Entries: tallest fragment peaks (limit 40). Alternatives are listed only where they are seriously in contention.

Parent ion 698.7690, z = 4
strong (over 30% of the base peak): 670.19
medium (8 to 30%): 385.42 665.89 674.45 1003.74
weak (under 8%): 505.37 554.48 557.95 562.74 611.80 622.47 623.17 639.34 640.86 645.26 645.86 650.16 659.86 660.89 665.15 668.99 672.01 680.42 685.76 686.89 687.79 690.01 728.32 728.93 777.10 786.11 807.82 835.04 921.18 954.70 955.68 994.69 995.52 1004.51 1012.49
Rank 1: QKFHDS[Phospho]EGDDT[Phospho]EETEDYRQFR, 85%
Calculated mass: 2791.0436 Da | Precursor mass error: +1.2 ppm | Intensity explained: 26% | Bond coverage: 6 of 20 | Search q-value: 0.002 | Source protein: Bcl-2-associated transcription factor 1 (Bclaf1, Q8K019) | Position in protein: 390-410 | Organism: Mus musculus | Neutral mass: 2791.047 Da
Matched peaks:
385.42	y5(2+)
557.95	y8(2+)
622.47	y9(2+)
686.89	y10(2+)
835.04	y12(2+)
921.18	y14(2+)
1012.49	b16(2+)
728.32	y11-H3PO4(2+)
1003.74	b16-H2O(2+) or b16-NH3(2+)
674.45	p-H3PO4(4+)

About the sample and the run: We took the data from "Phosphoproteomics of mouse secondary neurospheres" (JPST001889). Species of origin: Mus musculus. Sample details: material: secondary neurospheres (neural stem cells). Proteolytic enzyme: trypsin. The mass spectrometer was LTQ Orbitrap. The fragment scans are low resolution (about ±0.5 m/z).